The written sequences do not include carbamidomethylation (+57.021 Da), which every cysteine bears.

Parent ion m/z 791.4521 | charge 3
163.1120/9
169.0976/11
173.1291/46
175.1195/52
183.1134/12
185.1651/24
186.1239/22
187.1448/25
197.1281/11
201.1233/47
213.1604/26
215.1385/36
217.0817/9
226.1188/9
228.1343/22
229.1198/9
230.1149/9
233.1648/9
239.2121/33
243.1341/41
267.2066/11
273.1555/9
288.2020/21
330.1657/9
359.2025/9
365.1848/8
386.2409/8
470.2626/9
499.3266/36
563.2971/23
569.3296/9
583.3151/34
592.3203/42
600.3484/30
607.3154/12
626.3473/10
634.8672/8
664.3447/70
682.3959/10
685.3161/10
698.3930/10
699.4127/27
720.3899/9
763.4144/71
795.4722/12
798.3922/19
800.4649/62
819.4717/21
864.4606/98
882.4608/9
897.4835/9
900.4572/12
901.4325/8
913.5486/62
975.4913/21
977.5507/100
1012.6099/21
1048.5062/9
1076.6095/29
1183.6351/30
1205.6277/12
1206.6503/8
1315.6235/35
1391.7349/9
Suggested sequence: LSGKLPAGATATDLVLTVTQM[Oxidation]LR
Confidence in the match: high, 90%
Elemental formula: C103H182N28O33S | Calculated mass: 2371.3145 Da | Mass error: +8.4 ppm | Matched intensity: 75% | Backbone bonds with an ion: 13 of 22 | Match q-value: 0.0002 | From protein: Aconitate hydratase (acnA, Q1DCK3) | Location: 248-270 | Precursor neutral mass: 2371.334 Da | Residues the ladder does not order: L1-S2, G3-K4, P6-A9, T10-D13, Q20-M21
Assignments:
internal-PA 169.10
a(2) 173.13
y(1) 175.12
b(2)-H2O 183.11
internal-LV-CO 185.17
internal-GK 186.12
internal-LT-CO 187.14
internal-LT-H2O 197.13
b(2) 201.12
internal-LV 213.16
internal-LT 215.14
internal-TD 217.08
internal-PAG 226.12
internal-DL 229.12
internal-TQ 230.11
internal-SGK 273.16
y(2) 288.20
internal-TDL 330.17
b(4) 386.24
b(5) 499.33
y(4) 563.30
b(13)-H2O++ 583.32
b(13)++ 592.32
y(5)-CH4SO 600.35
y(5) 664.34
b(15)++ 698.39
y(6)-CH4SO 699.41
y(6) 763.41
b(9) 795.47
y(7)-CH4SO 800.46
y(7) 864.46
y(8)-CH4SO 913.55
y(8) 977.55
y(9)-CH4SO 1012.61
y(9) 1076.61
b(13) 1183.64

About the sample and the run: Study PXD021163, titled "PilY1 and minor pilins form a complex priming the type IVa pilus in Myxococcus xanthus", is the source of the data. In terms of species, the sample is from Myxococcus xanthus DK 1622. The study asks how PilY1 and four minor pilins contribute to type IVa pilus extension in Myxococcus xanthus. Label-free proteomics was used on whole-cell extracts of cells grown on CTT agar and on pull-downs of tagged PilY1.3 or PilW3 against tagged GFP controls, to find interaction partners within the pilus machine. Sample conditions: strain: DK1622 derivative. Proteins were subjected to digestion with trypsin. Analysis was carried out on Q Exactive.